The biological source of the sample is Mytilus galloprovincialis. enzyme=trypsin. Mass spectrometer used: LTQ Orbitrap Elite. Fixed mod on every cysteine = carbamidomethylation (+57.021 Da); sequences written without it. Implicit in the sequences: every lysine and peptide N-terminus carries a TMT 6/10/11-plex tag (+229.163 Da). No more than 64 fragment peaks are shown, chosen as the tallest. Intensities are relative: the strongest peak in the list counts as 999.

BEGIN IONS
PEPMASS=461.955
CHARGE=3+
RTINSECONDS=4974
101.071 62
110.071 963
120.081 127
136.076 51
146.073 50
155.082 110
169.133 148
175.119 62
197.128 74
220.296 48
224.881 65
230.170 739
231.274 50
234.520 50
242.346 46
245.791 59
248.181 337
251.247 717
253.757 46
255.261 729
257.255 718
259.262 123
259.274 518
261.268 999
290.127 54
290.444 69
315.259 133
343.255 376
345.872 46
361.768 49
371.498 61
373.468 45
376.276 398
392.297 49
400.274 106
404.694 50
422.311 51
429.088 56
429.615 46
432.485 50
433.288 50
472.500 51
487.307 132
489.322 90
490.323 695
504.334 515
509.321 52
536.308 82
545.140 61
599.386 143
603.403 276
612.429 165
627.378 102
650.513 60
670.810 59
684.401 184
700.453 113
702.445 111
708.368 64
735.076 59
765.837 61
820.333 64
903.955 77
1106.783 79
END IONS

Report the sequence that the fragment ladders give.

Charge 3+ and m/z 461.955 put the neutral mass of the precursor at 1382.843 Da.

Beginning at water plus a proton (19.018), read the y ions from the C-terminus:
y1 376.276: +357.258 = K(+229.16)
y2 504.334: +128.058 = Q
y3 603.403: +99.069 = V
y4 700.453: +97.050 = P
Last y ion to MH+: 683.40 = an open gap

b series, N-terminal end first, starting from the mass of a proton (1.007):
b1 343.255: +342.248 = L/I with the terminal +229.16
b2 490.323: +147.068 = F
b3 627.378: +137.055 = H
b4 684.401: +57.023 = G

Sequence matched: IFHGPVQK (theoretical mass 1382.844 Da). The mass differences alone cannot distinguish L from I.

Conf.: 99%
Labelled peaks: 101.071 (imm Q); 110.071 (imm H); 120.081 (imm F); 230.170 (whole tag); 315.259 (a1); 343.255 (b1); 376.276 (y1); 487.307 (y2-NH3); 490.323 (b2); 504.334 (y2); 599.386 (a3); 603.403 (y3); 627.378 (b3); 684.401 (b4); 700.453 (y4)